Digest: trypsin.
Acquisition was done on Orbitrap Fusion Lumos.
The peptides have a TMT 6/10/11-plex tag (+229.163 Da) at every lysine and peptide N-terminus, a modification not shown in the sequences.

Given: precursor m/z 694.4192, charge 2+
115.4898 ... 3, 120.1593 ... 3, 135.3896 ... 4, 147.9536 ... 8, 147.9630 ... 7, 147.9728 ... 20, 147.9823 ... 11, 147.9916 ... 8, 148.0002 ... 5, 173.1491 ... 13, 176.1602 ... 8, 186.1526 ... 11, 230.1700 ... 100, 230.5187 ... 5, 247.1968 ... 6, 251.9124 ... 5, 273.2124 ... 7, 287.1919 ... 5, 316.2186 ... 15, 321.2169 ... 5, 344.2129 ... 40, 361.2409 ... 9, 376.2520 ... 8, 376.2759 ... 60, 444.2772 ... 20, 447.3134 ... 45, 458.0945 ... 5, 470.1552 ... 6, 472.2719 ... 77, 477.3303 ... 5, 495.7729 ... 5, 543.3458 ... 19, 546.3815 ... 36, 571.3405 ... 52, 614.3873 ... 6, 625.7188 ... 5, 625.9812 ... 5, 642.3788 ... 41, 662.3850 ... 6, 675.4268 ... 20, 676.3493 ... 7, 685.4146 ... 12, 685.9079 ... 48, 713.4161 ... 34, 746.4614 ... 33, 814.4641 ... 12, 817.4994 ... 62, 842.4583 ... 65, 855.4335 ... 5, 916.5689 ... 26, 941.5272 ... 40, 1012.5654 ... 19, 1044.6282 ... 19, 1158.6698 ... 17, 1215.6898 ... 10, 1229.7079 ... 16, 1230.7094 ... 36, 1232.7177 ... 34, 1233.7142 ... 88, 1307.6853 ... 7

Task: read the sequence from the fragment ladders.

From precursor m/z 694.4192 and charge 2+, the neutral mass comes to 1386.824 Da.

y-ion series, C-terminus onward, starting at 19.018 (water plus a proton):
y1 376.2759: +357.2581 = K(+229.16)
y2 447.3134: +71.0375 = A
y3 546.3815: +99.0681 = V
y4 675.4268: +129.0453 = E
y5 746.4614: +71.0346 = A
y6 817.4994: +71.0380 = A
y7 916.5689: +99.0695 = V
y8 1044.6282: +128.0593 = Q
Beyond the last y ion, up to the whole peptide (MH+): 343.20 = N with the terminal +229.16

Reading the b ions from the N-terminus, with a proton (1.007) as the start:
b1 344.2129: +343.2056 = N with the terminal +229.16
b2 472.2719: +128.0590 = Q
b3 571.3405: +99.0686 = V
b4 642.3788: +71.0383 = A
b5 713.4161: +71.0373 = A
b6 842.4583: +129.0422 = E
b7 941.5272: +99.0689 = V
b8 1012.5654: +71.0382 = A
Remaining mass between the last b ion and MH+ - H2O: 357.26 = K(+229.16)

Peptide match NQVAAEVAK; calc. mass 1386.824 Da.

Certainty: very strong
Peaks accounted for: 230.1700 tag ion | 316.2186 a1 | 344.2129 b1 | 376.2759 y1 | 444.2772 a2 | 447.3134 y2 | 472.2719 b2 | 543.3458 a3 | 546.3815 y3 | 571.3405 b3 | 614.3873 a4 | 642.3788 b4 | 675.4268 y4 | 685.4146 precursor-H2O²⁺ | 685.9079 precursor-NH3²⁺ | 713.4161 b5 | 746.4614 y5 | 814.4641 a6 | 817.4994 y6 | 842.4583 b6 | 916.5689 y7 | 941.5272 b7 | 1012.5654 b8 | 1044.6282 y8